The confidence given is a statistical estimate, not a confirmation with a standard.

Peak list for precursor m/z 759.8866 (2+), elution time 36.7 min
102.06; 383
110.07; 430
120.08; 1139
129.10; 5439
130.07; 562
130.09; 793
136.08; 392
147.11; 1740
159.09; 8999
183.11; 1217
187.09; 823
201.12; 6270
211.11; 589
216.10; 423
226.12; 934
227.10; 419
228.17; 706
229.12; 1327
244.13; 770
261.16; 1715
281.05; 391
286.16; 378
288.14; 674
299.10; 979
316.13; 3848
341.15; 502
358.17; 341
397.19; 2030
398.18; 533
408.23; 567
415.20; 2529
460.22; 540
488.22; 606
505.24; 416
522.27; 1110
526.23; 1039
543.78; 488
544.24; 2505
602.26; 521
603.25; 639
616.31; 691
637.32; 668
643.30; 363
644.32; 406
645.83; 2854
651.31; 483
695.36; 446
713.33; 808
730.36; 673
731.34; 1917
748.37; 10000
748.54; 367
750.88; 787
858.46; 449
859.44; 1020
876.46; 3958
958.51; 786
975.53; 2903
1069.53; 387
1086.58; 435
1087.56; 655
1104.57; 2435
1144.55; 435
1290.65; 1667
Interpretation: EVWEVKPENFNK
Match probability: 99%
Other candidates: none close
Modified residues: none
Elemental formula: C70H103N17O21
Explained intensity: 86%
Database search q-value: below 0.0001
Protein's organism: Saccharomyces cerevisiae
Precursor neutral mass: 1517.759 Da
Stretches of unproven order: none
Explained peaks: y6 (748.37); W immonium (159.09); a2 (201.12); y1-H2O (129.10); y7 (876.46); int(WE) (316.13); y8 (975.53); y10(2+) (645.83); b3 (415.20); b4 (544.24); y9 (1104.57); b3-H2O (397.19); y6-NH3 (731.34); y1 (147.11); y2 (261.16); y10 (1290.65); b2 (229.12); F immonium (120.08); y4 (522.27); b4-H2O (526.23); y7-NH3 (859.44); y1-NH3 (130.09); parent-H2O(2+) (750.88); y8-NH3 (958.51); y2-NH3 (244.13); int(VK) (228.17); int(WE-CO) (288.14); y6-H2O (730.36); y10-NH3(2+) (637.32); int(PENF) (488.22); b2-H2O (211.11); y3 (408.23); int(PENFN) (602.26); int(PEN) (341.15); y9-H2O(2+) (543.78); y5 (651.31); y7-H2O (858.46); y11(2+) (695.36); int(PE) (227.10); y4-NH3 (505.24); a1 (102.06); int(VW) (286.16)

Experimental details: In terms of species, the sample is from Saccharomyces cerevisiae. Conditions of this sample: material: mitochondria; genotype: fmp40 deletion; method: Orbitrap Exploris 480, DDA positive mode. Protease: trypsin. Acquired with HCD fragmentation.